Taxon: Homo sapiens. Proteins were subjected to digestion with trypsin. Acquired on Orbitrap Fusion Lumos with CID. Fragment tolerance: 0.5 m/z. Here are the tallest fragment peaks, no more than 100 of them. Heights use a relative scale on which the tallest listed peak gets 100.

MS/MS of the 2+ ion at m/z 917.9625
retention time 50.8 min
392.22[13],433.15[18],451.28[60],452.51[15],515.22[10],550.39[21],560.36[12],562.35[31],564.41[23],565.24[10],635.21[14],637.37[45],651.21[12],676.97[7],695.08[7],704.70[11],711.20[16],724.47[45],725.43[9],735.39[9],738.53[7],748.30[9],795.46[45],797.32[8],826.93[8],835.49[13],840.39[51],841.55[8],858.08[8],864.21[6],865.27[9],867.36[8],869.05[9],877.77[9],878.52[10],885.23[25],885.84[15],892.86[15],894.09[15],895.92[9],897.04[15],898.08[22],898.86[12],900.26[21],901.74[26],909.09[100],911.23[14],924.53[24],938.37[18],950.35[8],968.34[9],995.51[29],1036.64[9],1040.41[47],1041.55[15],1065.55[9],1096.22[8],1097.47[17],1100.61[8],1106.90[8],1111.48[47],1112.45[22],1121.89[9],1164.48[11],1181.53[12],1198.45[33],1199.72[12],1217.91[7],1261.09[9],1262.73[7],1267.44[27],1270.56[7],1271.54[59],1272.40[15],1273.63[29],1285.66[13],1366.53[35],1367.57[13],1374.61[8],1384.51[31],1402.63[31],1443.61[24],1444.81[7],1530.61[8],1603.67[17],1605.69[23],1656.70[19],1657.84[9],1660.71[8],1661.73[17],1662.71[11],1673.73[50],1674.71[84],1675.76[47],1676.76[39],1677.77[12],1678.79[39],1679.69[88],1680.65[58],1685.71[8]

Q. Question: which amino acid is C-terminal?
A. Lysine [K].

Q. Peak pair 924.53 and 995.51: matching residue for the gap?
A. Observed difference: 70.98. Matching residue: alanine (A). Residue mass: 71.04.

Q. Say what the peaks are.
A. b1 at 433.15, y1 at 451.28, y2 at 550.39, b2 at 562.35, y3 at 637.37, b3 at 711.20, y4 at 724.47, y4 M+1 at 725.43, y5 at 795.46, b4 at 840.39, b4 M+1 at 841.55, precursor-H2O^2 at 909.09, b5 at 911.23, y6 at 924.53, y7 at 995.51, b6 at 1040.41, b6 M+1 at 1041.55, b7 at 1111.48, b7 M+1 at 1112.45, b8-NH3 at 1181.53, b8 at 1198.45, b9-H2O at 1267.44, y9 at 1273.63, b9 at 1285.66, b10-H2O at 1366.53, b10 at 1384.51, y10 at 1402.63

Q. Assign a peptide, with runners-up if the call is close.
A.
1. (+304.21)-QEC(+45.99)EAEASSVK(+304.21) (0.99)

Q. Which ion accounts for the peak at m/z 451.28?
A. m/z 451.28: y1, the last residue (K), charge 1+.

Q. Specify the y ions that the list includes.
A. y1, y2, y3, y4, y5, y6, y7, y9 and y10.

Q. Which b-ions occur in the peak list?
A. b1, b2, b3, b4, b5, b6, b7, b8, b9 and b10.